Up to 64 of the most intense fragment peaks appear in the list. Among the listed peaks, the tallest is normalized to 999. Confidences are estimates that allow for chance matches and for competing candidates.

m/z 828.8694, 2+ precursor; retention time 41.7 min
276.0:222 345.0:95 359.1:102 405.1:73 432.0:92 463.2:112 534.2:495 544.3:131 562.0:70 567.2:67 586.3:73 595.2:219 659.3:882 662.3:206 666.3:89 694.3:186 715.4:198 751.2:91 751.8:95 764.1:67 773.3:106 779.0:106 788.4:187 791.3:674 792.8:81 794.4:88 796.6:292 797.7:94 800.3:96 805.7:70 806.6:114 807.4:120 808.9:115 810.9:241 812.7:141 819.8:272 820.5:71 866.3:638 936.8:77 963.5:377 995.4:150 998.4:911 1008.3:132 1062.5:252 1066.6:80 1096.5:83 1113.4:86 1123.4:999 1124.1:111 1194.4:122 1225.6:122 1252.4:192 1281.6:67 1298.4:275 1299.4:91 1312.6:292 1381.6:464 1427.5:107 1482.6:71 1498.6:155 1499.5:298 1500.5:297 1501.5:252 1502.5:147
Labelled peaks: y2 at 276.0; b1 at 359.1; y3 at 405.1; y4 at 534.2; b3 at 544.3; b4 at 659.3; precursor-18^2+ at 819.8; y7 at 998.4; b6 at 1008.3; y8 at 1113.4; b7 at 1123.4; b8 at 1252.4; y10-17 at 1281.6; y10 at 1298.4; y10 M+1 at 1299.4; b9 at 1381.6; b10 at 1482.6
Call: [TMT6plex]-EGQDYWDEETR (confidence 99%)
Modifications: a TMT 6/10/11-plex tag on the N-terminus
Chemical formula: C68[13C]4H102N17[15N]O27
Monoisotopic mass: 1655.7266 Da
Mass error: -1.4 ppm
Explained intensity: 41%
Bonds covered: 8 of 10
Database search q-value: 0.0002
Stretches of unproven order: G2-Q3, Y5-W6

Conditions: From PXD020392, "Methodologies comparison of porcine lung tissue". Sample from Sus scrofa domesticus. The sample: material: lung tissue; tmt mix: control and hydrogen sulfide inhalation lung samples; fraction: fraction 4. Proteolytic enzyme: trypsin. Spectra were recorded on Orbitrap Fusion Lumos using CID fragmentation. The fragment scans are low resolution (about ±0.5 m/z).